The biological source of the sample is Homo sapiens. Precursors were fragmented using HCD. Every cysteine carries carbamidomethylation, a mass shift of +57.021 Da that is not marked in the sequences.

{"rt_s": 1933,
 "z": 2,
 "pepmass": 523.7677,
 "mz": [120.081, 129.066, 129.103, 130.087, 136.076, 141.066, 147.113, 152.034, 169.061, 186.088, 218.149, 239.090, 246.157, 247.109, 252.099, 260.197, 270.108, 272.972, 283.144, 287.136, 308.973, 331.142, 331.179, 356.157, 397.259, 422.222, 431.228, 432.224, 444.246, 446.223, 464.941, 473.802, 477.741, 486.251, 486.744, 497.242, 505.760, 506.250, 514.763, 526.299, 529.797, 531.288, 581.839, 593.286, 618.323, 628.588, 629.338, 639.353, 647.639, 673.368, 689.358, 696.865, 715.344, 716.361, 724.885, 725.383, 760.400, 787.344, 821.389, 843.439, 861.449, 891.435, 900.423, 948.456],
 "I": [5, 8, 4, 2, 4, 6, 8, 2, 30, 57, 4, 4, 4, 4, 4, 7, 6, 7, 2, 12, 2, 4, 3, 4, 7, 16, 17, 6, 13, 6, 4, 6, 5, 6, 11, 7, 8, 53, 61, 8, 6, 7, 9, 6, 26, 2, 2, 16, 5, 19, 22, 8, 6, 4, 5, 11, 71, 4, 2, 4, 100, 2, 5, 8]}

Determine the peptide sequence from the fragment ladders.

Precursor neutral mass is 1045.521 Da (m/z 523.7677, charge state 2+).

Here is the y series, read from the C-terminus and starting from water plus a proton (19.018):
y1 147.113: +128.095 = K
y2 260.197: +113.084 = L/I
y3 397.259: +137.062 = H
y4 526.299: +129.040 = E
y5 673.368: +147.069 = F
y6 760.400: +87.032 = S
y7 861.449: +101.049 = T
The whole peptide (MH+) lies 185.08 above the last y ion, matching possibly A + N, or G + Q

We read the b series from the N-terminus, starting from a proton (1.007):
b2 186.088: +185.081 = possibly A + N, or G + Q
b3 287.136: +101.048 = T
b? 787.344: +500.208 = a gap of unknown composition
b? 900.423: +113.079 = L/I
Delta mass, final b ion to full peptide (MH+ minus water): 128.09 = K

Result: [gap 185.081]TSFEHLK, incomplete where a mass is shown. I and L are not distinguished.

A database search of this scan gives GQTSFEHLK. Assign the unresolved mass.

185.081: GQ, 185.080 by calculation
Peptide mass: 1045.519 Da (calculated).

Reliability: 99%
Fragment ions: 120.081 = imm. F | 129.103 = y1-H2O | 130.087 = y1-NH3 | 147.113 = y1 | 169.061 = b2-NH3 | 186.088 = b2 | 260.197 = y2 | 270.108 = b3-NH3 | 287.136 = b3 | 356.157 = b4-H2O | 397.259 = y3 | 422.222 = y7-H2O^2 | 431.228 = y7^2 | 486.251 = y8-H2O^2 | 486.744 = y8-NH3^2 | 514.763 = prec-H2O^2 | 526.299 = y4 | 673.368 = y5 | 760.400 = y6 | 787.344 = b7 | 843.439 = y7-H2O | 861.449 = y7 | 900.423 = b8